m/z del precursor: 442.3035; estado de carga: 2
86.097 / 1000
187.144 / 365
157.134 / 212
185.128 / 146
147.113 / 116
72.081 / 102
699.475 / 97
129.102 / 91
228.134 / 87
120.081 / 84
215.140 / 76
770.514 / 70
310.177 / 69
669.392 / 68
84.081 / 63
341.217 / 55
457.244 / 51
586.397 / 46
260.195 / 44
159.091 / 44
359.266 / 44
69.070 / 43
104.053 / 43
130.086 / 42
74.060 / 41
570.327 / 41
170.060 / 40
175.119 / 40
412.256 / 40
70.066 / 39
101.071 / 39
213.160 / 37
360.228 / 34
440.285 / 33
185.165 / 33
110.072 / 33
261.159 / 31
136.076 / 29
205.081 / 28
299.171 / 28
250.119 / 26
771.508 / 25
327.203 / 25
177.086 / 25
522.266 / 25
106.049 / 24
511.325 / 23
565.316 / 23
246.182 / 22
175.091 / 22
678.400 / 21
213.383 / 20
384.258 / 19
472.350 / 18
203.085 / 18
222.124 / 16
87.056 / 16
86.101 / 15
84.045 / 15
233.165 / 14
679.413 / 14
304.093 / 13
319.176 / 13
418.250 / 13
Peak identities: 72.081 V immonium, 84.081 K-NH3 immonium, 86.097 L/I immonium, 87.056 N immonium, 129.102 y1-H2O, 130.086 y1-NH3, 147.113 y1, 157.134 a2, 185.128 b2, 185.165 internal IV-CO, 213.160 internal IV, 228.134 internal LN, 260.195 y2, 299.171 internal ALN, 327.203 internal NIV, 341.217 internal LNI, 359.266 y3, 384.258 a4, 412.256 b4, 440.285 internal LNIV, 472.350 y4, 586.397 y5, 699.475 y6, 770.514 y7
Top candidate: IALNIVLK, probability 99%
Modified residues: none; Intensity explained: 60%; Bonds covered: 7 of 7; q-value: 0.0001; Precursor neutral mass: 882.592 Da; Residues whose order the peaks leave open: none

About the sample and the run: The specimen is from Maribacter sp. MAR_2009_72. Sample conditions: strain: MAR_2009_72 (DSM 29384); material: cells; medium: HaHa_100V with 0.3 g/L casamino acids; treatment: galactose; dose: 2 g/L; time: harvest at OD600 0.25. Digestion of the proteins employed trypsin. The instrument was Q Exactive HF, and the fragmentation method was HCD.